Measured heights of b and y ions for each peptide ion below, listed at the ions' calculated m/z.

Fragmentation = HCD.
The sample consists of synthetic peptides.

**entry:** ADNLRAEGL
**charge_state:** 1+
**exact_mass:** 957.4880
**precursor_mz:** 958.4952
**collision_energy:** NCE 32
# Product m/z | relative abundance | annotation
301.114 | 17 | b3
414.198 | 8 | b4
545.304 | 4 | y5
570.299 | 18 | b5
641.337 | 5 | b6
658.388 | 5 | y6
770.379 | 27 | b7
772.431 | 100 | y7
827.401 | 8 | b8

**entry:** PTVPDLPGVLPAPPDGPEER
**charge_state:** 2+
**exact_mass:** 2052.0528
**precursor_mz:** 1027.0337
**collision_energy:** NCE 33
# Product m/z | relative abundance | annotation
175.119 | 5 | y1
199.108 | 20 | b2
298.176 | 25 | b3
304.162 | 7 | y2
395.229 | 3 | b4
510.256 | 12 | b5
530.257 | 3 | y4
532.754 | 2 | y10(2+)
587.278 | 100 | y5
589.296 | 2 | y11(2+)
623.340 | 15 | b6
702.305 | 2 | y6
715.867 | 13 | y14(2+)
720.393 | 1 | b7
772.409 | 3 | y15(2+)
777.414 | 1 | b8
799.358 | 4 | y7
876.483 | 5 | b9
878.449 | 6 | y17(2+)
896.411 | 32 | y8
927.983 | 1 | y18(2+)
967.448 | 4 | y9
989.567 | 5 | b10
1064.501 | 85 | y10
1157.656 | 2 | b12
1177.585 | 25 | y11
1276.653 | 3 | y12
1333.675 | 8 | y13
1430.727 | 82 | y14
1543.812 | 9 | y15
1658.838 | 3 | y16
1755.891 | 19 | y17
1854.960 | 1 | y18

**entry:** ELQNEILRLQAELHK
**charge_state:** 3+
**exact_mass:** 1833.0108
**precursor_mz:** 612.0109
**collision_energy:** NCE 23
# Product m/z | relative abundance | annotation
147.113 | 10 | y1
243.134 | 22 | b2
284.172 | 4 | y2
299.171 | 2 | y5(2+)
363.201 | 2 | y6(2+)
371.193 | 12 | b3
397.256 | 4 | y3
419.743 | 1 | y7(2+)
485.235 | 3 | b4
497.793 | 50 | y8(2+)
498.777 | 8 | b8(2+)
526.298 | 11 | y4
554.335 | 60 | y9(2+)
597.336 | 23 | y5
610.877 | 80 | y10(2+)
614.278 | 5 | b5
619.349 | 5 | b10(2+)
654.867 | 2 | b11(2+)
675.399 | 38 | y11(2+)
719.388 | 2 | b12(2+)
725.394 | 7 | y6
732.420 | 100 | y12(2+)
796.449 | 78 | y13(2+)
838.478 | 6 | y7
840.446 | 3 | b7
844.460 | 4 | b14(2+)

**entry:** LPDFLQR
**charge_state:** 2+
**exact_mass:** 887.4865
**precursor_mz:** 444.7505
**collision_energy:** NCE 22
# Product m/z | relative abundance | annotation
175.119 | 1 | y1
211.144 | 5 | b2
282.169 | 1 | y4(2+)
303.178 | 2 | y2
326.171 | 2 | b3
339.682 | 1 | y5(2+)
388.208 | 100 | y6(2+)
416.262 | 3 | y3
473.239 | 1 | b4
563.330 | 5 | y4
586.324 | 1 | b5
678.357 | 18 | y5
714.382 | 1 | b6
775.410 | 18 | y6

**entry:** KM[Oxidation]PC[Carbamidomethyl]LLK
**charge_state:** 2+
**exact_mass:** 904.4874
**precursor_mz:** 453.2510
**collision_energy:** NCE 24
# Product m/z | relative abundance | annotation
147.113 | 68 | y1
260.197 | 16 | y2
276.138 | 16 | b2
533.221 | 7 | b4
630.364 | 100 | y5
646.305 | 16 | b5
759.389 | 24 | b6
777.400 | 41 | y6

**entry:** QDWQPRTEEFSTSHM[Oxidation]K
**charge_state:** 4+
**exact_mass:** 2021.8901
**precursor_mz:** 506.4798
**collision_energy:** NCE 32
# Product m/z | relative abundance | annotation
147.113 | 42 | y1
244.093 | 7 | b2
259.623 | 7 | y4(2+)
294.148 | 41 | y2
310.147 | 21 | y5(2+)
353.663 | 21 | y6(2+)
427.197 | 9 | y7(2+)
430.172 | 22 | b3
431.207 | 34 | y3
456.879 | 5 | y11(3+)
489.230 | 100 | y12(3+)
518.239 | 72 | y4
577.257 | 98 | b14(3+)
619.287 | 64 | y5
684.814 | 24 | y11(2+)
706.319 | 69 | y6
733.341 | 70 | y12(2+)
797.370 | 21 | y13(2+)
853.387 | 9 | y7

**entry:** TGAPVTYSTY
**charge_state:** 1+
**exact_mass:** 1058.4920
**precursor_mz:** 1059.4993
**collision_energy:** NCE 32
# Product m/z | relative abundance | annotation
159.076 | 18 | b2
182.081 | 23 | y1
230.114 | 54 | b3
283.129 | 45 | y2
327.166 | 83 | b4
370.161 | 37 | y3
426.235 | 100 | b5
527.282 | 62 | b6
533.224 | 14 | y4
634.272 | 19 | y5
690.346 | 47 | b7
777.378 | 16 | b8
830.393 | 84 | y7
901.430 | 9 | y8

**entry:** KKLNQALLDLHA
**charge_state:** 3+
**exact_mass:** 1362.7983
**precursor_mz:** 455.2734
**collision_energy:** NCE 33
# Product m/z | relative abundance | annotation
129.102 | 31 | b2(2+)
227.114 | 100 | y2
228.116 | 6 | y4(2+)
242.666 | 9 | b4(2+)
257.197 | 4 | b2
284.658 | 2 | y5(2+)
306.695 | 4 | b5(2+)
340.198 | 45 | y3
341.200 | 9 | y6(2+)
342.214 | 18 | b6(2+)
370.281 | 6 | b3
398.756 | 3 | b7(2+)
455.225 | 44 | y4
484.324 | 8 | b4
512.811 | 3 | b9(2+)
568.309 | 67 | y5
612.383 | 6 | b5
618.359 | 6 | y11(2+)
681.393 | 35 | y6
683.420 | 18 | b6
752.430 | 10 | y7
796.504 | 5 | b7
1024.615 | 3 | b9

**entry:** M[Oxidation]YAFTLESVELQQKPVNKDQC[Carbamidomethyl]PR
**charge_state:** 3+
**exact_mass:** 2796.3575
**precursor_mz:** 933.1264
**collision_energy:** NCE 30
# Product m/z | relative abundance | annotation
175.119 | 7 | y1
311.106 | 100 | b2
382.143 | 100 | b3
529.212 | 16 | b4
560.261 | 38 | y4
685.354 | 20 | y11(2+)
805.925 | 17 | y13(2+)
870.446 | 32 | y14(2+)
963.497 | 24 | y16(2+)
1028.018 | 42 | y17(2+)
1084.560 | 35 | y18(2+)
1113.547 | 59 | y9
1135.084 | 54 | y19(2+)
1208.618 | 74 | y20(2+)
1241.642 | 13 | y10
1244.137 | 34 | y21(2+)

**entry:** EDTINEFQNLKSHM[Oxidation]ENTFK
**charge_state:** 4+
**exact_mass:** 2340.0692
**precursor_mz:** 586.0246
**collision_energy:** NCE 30
# Product m/z | relative abundance | annotation
147.113 | 31 | y1
245.077 | 16 | b2
294.181 | 9 | y2
346.124 | 8 | b3
461.708 | 5 | y7(2+)
505.224 | 12 | y8(2+)
509.272 | 6 | y4
547.268 | 25 | y13(3+)
569.271 | 21 | y9(2+)
590.282 | 17 | y14(3+)
625.814 | 16 | y10(2+)
628.297 | 90 | y15(3+)
665.991 | 6 | y16(3+)
682.835 | 53 | y11(2+)
746.864 | 42 | y12(2+)
820.398 | 100 | y13(2+)
884.920 | 27 | y14(2+)
941.941 | 45 | y15(2+)
998.483 | 6 | y16(2+)
1009.441 | 14 | y8

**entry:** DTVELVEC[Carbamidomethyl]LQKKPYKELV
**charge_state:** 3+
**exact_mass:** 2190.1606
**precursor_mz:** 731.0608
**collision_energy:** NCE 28
# Product m/z | relative abundance | annotation
118.086 | 9 | y1
217.082 | 32 | b2
231.170 | 8 | y2
316.150 | 11 | b3
445.193 | 27 | b4
558.277 | 12 | b5
703.397 | 18 | y11(2+)
748.424 | 14 | y6
767.919 | 37 | y12(2+)
817.453 | 61 | y13(2+)
873.995 | 74 | y14(2+)
938.516 | 100 | y15(2+)
988.050 | 37 | y16(2+)

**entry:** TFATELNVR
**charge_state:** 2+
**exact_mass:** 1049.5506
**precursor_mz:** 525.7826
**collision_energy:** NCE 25
# Product m/z | relative abundance | annotation
175.119 | 2 | y1
249.123 | 51 | b2
274.187 | 1 | y2
315.682 | 1 | y5(2+)
320.160 | 14 | b3
366.206 | 1 | y6(2+)
388.230 | 6 | y3
401.725 | 2 | y7(2+)
421.208 | 3 | b4
475.259 | 3 | y8(2+)
501.314 | 13 | y4
550.251 | 1 | b5
630.357 | 14 | y5
663.335 | 1 | b6
731.405 | 37 | y6
777.378 | 1 | b7
802.442 | 100 | y7
876.446 | 1 | b8
949.510 | 2 | y8

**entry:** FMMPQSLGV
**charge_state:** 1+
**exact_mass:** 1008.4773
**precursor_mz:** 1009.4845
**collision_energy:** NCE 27
# Product m/z | relative abundance | annotation
175.108 | 1 | y2
279.116 | 6 | b2
375.224 | 2 | y4
410.157 | 3 | b3
503.282 | 1 | y5
507.209 | 2 | b4
600.335 | 100 | y6
635.268 | 6 | b5
722.300 | 8 | b6
731.376 | 18 | y7
835.384 | 18 | b7
892.406 | 5 | b8

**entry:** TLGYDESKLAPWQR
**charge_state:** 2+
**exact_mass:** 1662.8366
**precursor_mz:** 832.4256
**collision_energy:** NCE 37
# Product m/z | relative abundance | annotation
175.119 | 24 | y1
215.139 | 40 | b2
272.160 | 33 | b3
303.178 | 7 | y2
435.224 | 1 | b4
449.767 | 2 | y7(2+)
489.257 | 6 | y3
493.283 | 3 | y8(2+)
550.251 | 3 | b5
557.804 | 2 | y9(2+)
586.310 | 100 | y4
615.317 | 4 | y10(2+)
657.347 | 77 | y5
679.293 | 2 | b6
696.849 | 2 | y11(2+)
725.360 | 10 | y12(2+)
770.431 | 71 | y6
781.902 | 2 | y13(2+)
894.420 | 1 | b8
898.526 | 28 | y7
985.558 | 48 | y8
1007.504 | 3 | b9
1078.542 | 2 | b10
1114.600 | 29 | y9
1229.627 | 35 | y10
1392.691 | 6 | y11
1449.712 | 32 | y12